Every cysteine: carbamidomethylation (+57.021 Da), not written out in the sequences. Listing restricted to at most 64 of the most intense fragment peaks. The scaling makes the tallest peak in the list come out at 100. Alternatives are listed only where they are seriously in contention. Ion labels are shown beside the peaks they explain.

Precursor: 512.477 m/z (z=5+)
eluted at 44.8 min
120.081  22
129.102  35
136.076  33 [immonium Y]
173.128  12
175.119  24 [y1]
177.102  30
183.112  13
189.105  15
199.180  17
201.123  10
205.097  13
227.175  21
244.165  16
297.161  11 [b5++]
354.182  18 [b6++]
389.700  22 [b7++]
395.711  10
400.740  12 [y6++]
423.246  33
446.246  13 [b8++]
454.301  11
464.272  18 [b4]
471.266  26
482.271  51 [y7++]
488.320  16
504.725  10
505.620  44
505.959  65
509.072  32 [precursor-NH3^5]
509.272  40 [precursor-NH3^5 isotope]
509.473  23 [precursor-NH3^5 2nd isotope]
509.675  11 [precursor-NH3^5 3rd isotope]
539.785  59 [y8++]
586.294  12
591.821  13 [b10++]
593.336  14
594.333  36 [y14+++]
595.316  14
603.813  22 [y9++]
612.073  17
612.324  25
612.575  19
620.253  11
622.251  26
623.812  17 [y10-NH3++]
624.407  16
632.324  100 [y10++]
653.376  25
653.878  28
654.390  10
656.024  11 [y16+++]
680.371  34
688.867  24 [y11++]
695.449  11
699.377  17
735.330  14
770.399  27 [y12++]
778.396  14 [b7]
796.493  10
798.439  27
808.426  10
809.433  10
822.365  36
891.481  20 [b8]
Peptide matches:
  LGRHENAIKYLGQDYEQLRVR (prob. 99%)
Modifications: none; Elemental formula: C112H180N36O33; Intensity explained: 45%; Source protein: Calpain-1 catalytic subunit (CAPN1, P07384); Measured neutral mass: 2557.349 Da

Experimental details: Sample: Homo sapiens. Spectra were acquired by HCD fragmentation.